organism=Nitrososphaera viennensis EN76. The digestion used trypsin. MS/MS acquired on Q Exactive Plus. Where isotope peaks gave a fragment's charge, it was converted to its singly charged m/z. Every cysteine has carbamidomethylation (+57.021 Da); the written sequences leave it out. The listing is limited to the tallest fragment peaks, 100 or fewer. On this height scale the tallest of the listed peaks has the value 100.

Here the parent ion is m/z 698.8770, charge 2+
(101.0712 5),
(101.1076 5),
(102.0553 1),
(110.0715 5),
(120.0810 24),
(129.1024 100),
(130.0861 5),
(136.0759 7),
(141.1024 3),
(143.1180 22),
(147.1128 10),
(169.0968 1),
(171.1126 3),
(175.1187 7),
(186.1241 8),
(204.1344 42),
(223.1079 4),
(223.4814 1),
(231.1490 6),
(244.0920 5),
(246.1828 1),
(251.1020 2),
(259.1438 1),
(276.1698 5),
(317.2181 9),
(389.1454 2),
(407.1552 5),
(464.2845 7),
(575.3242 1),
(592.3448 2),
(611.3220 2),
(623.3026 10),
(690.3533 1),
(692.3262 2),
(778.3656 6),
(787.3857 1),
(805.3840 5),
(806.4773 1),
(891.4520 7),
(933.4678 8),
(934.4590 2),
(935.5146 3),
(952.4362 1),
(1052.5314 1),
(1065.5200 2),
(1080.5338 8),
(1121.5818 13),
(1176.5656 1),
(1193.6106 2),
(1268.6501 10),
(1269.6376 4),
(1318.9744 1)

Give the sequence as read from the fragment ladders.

The precursor, m/z 698.8770 with charge state 2+, has neutral mass 1395.739 Da.

y series | from C-terminus | start H2O + H+ (19.018):
y1 147.1128: +128.0950 = K
y2 204.1344: +57.0216 = G
y3 317.2181: +113.0837 = L/I
y4 464.2845: +147.0664 = F
y5 592.3448: +128.0603 = Q
y7 806.4773: +214.1325 = a gap consistent with L/I + T
y8 935.5146: +129.0373 = E
y? 1121.5818: +186.0672 = a gap consistent with W, or A + D, or E + G
y? 1268.6501: +147.0683 = F
From the final y ion to the full peptide (MH+): 128.10 = K

b series, N-terminal end first, starting from the mass of a proton (1.007):
b2 276.1698: +275.1625 = a gap consistent with F + K
b? 692.3262: +416.1564 = a stretch of undetermined residues
b? 933.4678: +241.1416 = a gap consistent with L/I + Q
b? 1080.5338: +147.0660 = F
b? 1193.6106: +113.0768 = L/I
Final b -> MH+ less water: 185.13 = a gap consistent with G + K

Between the cleavages of b 692.3262 and y 806.4773, by the precursor mass: 101.05 = T
Between the cleavages of b 692.3262 and y 592.3448, by the precursor mass: 113.08 = L/I

Reading, N- to C-terminus: KF(186.0672 Da)ETLQFLGK (unresolved stretches are given as masses). L is written for L/I.

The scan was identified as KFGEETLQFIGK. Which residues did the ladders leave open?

GE weighs 186.064, for the gap of 186.0672.
Its calculated mass is 1395.740 Da, and the precursor gives 1395.739.

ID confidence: 99%
Assigned peaks:
101.07  Q immonium
101.11  a1
102.06  E immonium
120.08  F immonium
129.10  y1-H2O
130.09  y1-NH3
143.12  int(IG-CO)
147.11  y1
171.11  int(IG)
186.12  y2-H2O
204.13  y2
259.14  b2-NH3
276.17  b2
317.22  y3
464.28  y4
575.32  y5-NH3
592.34  y5
692.33  b6
806.48  y7
933.47  b8
935.51  y8
1080.53  b9
1121.58  y10
1193.61  b10
1268.65  y11